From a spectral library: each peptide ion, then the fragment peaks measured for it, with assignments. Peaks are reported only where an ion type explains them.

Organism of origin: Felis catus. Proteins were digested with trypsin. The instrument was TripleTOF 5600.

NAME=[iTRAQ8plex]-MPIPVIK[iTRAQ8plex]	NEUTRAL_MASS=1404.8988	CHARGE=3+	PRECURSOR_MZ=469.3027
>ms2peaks
104.053, 2 (Imm-M)
305.207, 20 (cleaved tag)
436.250, 100 (b1)
451.314, 30 (y1)
533.296, 4 (b2)
564.397, 23 (y2)
618.389, 8 (a3)
646.384, 12 (b3)
663.468, 4 (y3)
760.514, 8 (y4)
$$$$
Certainty: 0.99

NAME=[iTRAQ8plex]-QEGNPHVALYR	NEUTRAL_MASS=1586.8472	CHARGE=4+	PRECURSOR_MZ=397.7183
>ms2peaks
110.071, 31 (Imm-H)
136.076, 23 (Imm-Y)
158.094, 17 (y1-NH3)
175.117, 24 (y1)
305.210, 100 (cleaved tag)
321.158, 32 (y2-NH3)
338.183, 13 (y2)
379.713, 8 (y6++)
405.223, 6 (int(PHVA))
433.270, 10 (b1)
434.241, 7 (y3-NH3)
451.263, 13 (y3)
522.304, 50 (y4)
621.375, 47 (y5)
741.411, 5 (y6-NH3)
855.497, 28 (y7)
$$$$
Certainty: 0.99

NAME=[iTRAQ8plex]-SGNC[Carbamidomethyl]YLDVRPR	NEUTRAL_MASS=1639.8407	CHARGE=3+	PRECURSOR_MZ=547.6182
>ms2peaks
112.087, 7 (Imm-R-NH3)
133.042, 22 (Imm-C(cam))
136.074, 21 (Imm-Y)
175.118, 21 (y1)
255.144, 22 (y2-NH3)
272.172, 48 (y2)
305.210, 8 (cleaved tag)
324.102, 8 (int(C[Carbamidomethyl]Y))
392.243, 20 (b1)
411.239, 12 (y3-NH3)
449.268, 16 (b2)
510.324, 38 (y4-NH3)
527.338, 100 (y4)
535.310, 7 (a3)
563.300, 27 (b3)
625.340, 22 (y5-NH3)
642.375, 9 (y5)
723.327, 11 (b4)
738.416, 7 (y6-NH3)
755.443, 9 (y6)
858.405, 7 (a5)
886.416, 11 (b5)
901.478, 13 (y7-NH3)
1114.528, 17 (b7)
$$$$
Certainty: 0.99

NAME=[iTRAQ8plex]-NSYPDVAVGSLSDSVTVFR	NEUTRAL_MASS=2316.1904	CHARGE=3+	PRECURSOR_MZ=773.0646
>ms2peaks
136.074, 34 (Imm-Y)
175.119, 33 (y1)
213.086, 56 (int(PD))
305.163, 26 (y2-NH3)
305.212, 11 (cleaved tag)
419.251, 54 (b1)
421.255, 15 (y3)
488.270, 33 (b2-H2O)
506.279, 61 (b2)
621.372, 17 (y5)
641.362, 25 (a3)
651.339, 32 (b3-H2O)
669.356, 80 (b3)
708.402, 61 (y6)
823.426, 28 (y7)
881.422, 100 (b5)
910.459, 43 (y8)
980.491, 27 (b6)
1023.547, 12 (y9)
1051.542, 31 (b7)
1150.605, 19 (b8)
1167.606, 74 (y11)
1248.676, 10 (y12-H2O)
1266.675, 11 (y12)
$$$$
Certainty: 0.99